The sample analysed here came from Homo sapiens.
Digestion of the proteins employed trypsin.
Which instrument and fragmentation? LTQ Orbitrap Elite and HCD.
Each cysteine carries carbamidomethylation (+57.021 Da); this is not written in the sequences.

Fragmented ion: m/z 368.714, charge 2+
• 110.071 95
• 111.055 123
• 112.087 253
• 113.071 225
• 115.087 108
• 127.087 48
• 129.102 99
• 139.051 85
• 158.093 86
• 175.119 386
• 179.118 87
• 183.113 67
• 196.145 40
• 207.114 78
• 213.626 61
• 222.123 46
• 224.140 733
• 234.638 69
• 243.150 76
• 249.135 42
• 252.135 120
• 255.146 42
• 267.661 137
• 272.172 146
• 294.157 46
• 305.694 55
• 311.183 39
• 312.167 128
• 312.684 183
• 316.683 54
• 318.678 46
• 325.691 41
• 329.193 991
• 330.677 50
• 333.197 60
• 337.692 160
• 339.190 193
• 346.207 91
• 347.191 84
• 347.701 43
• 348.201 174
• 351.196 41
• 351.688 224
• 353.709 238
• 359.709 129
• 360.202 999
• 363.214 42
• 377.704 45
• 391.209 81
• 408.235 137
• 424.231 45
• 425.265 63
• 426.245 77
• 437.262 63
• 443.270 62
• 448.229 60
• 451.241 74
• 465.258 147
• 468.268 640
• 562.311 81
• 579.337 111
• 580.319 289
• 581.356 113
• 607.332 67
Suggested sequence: RPGPGPR
Est. probability: 0.90
Modifications: none | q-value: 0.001 | Residues whose order the peaks leave open: P2-G3
Labelled peaks: 112.087 (imm(R-NH3)) | 158.093 (y(1)-NH3) | 175.119 (y(1)) | 213.626 (y(4)++) | 252.135 (internal PGP) | 255.146 (y(2)-NH3) | 272.172 (y(2)) | 294.157 (b(3)-NH3) | 311.183 (b(3)) | 312.167 (y(3)-NH3) | 329.193 (y(3)) | 359.709 (parent-H2O++) | 360.202 (parent-NH3++) | 391.209 (b(4)-NH3) | 408.235 (b(4)) | 426.245 (y(4)) | 437.262 (a(5)) | 448.229 (b(5)-NH3) | 465.258 (b(5)) | 562.311 (b(6)) | 580.319 (y(6))